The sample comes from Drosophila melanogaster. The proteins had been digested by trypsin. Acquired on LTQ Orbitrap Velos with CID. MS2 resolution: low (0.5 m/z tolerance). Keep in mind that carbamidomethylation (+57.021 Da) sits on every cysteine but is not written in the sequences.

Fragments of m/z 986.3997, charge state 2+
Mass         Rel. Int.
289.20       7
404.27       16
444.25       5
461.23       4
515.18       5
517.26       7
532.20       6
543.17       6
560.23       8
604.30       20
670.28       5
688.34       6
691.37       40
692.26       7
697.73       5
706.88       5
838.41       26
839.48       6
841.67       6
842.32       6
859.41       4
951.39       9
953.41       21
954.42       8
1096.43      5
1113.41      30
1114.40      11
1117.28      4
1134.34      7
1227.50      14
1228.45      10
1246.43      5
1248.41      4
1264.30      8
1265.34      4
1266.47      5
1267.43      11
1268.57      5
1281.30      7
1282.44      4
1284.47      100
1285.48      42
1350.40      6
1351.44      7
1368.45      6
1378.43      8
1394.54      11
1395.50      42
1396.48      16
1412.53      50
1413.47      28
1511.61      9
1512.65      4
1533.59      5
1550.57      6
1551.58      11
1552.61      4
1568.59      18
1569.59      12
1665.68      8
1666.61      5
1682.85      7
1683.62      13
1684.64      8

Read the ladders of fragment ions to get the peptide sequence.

A precursor at m/z 986.3997 with charge 2+ means a neutral mass of 1970.785 Da.

y series read C-terminus first; origin at water plus a proton (19.018):
y2 289.20: +270.18 = a mass that would fit N + R
y3 404.27: +115.07 = D
y4 517.26: +112.99 = L/I
y5 604.30: +87.04 = S
y6 691.37: +87.07 = S
y7 838.41: +147.04 = F
y8 953.41: +115.00 = D
y9 1113.41: +160.00 = C(+57.02)
y10 1227.50: +114.09 = N
y11 1284.47: +56.97 = G
y12 1412.53: +128.06 = K/Q
y13 1511.61: +99.08 = V
y15 1682.85: +171.24 = a mass that would fit G + N
Final y -> MH+: 288.94 = a mass that would fit C(+57.02) + E

From a start of one proton (1.007), the b ions read from the N-terminal end:
b? 461.23: +460.22 = an unresolved gap
b? 560.23: +99.00 = V
b? 688.34: +128.11 = K/Q
b? 859.41: +171.07 = a mass that would fit G + N
b? 1134.34: +274.93 = a mass that would fit C(+57.02) + D, or F + K/Q, or K/Q + M(+15.99)
b? 1368.45: +234.11 = a mass that would fit A + Y, or F + S, or H + P, or M(+15.99) + S
b? 1683.62: +315.17 = a mass that would fit E + W
Whole peptide (MH+, less water) minus the last b ion: 270.16 = a mass that would fit N + R

These singly charged ions give only part of the sequence: [gap 288.94][gap 171.24]V(K/Q)GNCDFSSLD[gap 270.18]. L stands for leucine or isoleucine, which have the same mass.

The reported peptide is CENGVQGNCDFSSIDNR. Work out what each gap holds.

- C[Carbamidomethyl]E: calculated 289.073, observed 288.94
- NG: calculated 171.064, observed 171.24
- NR: calculated 270.144, observed 270.18
The whole peptide comes to 1970.785 Da, against 1970.785 measured.

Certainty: 0.99
Matched peaks: 289.20 (y2), 404.27 (y3), 517.26 (y4), 604.30 (y5), 691.37 (y6), 838.41 (y7), 953.41 (y8), 1113.41 (y9), 1227.50 (y10), 1284.47 (y11), 1412.53 (y12), 706.88 (y12 2+), 1511.61 (y13), 1682.85 (y15), 461.23 (b4), 560.23 (b5), 688.34 (b6), 859.41 (b8), 1134.34 (b10), 1368.45 (b12), 1683.62 (b15), 1096.43 (y9-NH3), 1266.47 (y11-H2O), 1267.43 (y11-NH3), 1394.54 (y12-H2O), 1395.50 (y12-NH3), 444.25 (b4-NH3), 543.17 (b5-NH3), 670.28 (b6-H2O), 842.32 (b8-NH3), 1117.28 (b10-NH3), 1350.40 (b12-H2O), 1351.44 (b12-NH3), 1551.58 (b14-NH3), 532.20 (a5), 1568.59 (b14 or y14), 1665.68 (y15-NH3 or b15-H2O), 692.26 (y6 isotope), 839.48 (y7 isotope), 954.42 (y8 isotope), 1114.40 (y9 isotope), 1228.45 (y10 isotope), 1268.57 (y11-NH3 isotope), 1285.48 (y11 isotope), 1396.48 (y12-NH3 isotope), 1413.47 (y12 isotope), 1512.65 (y13 isotope), 1552.61 (b14-NH3 isotope), 1684.64 (b15 isotope)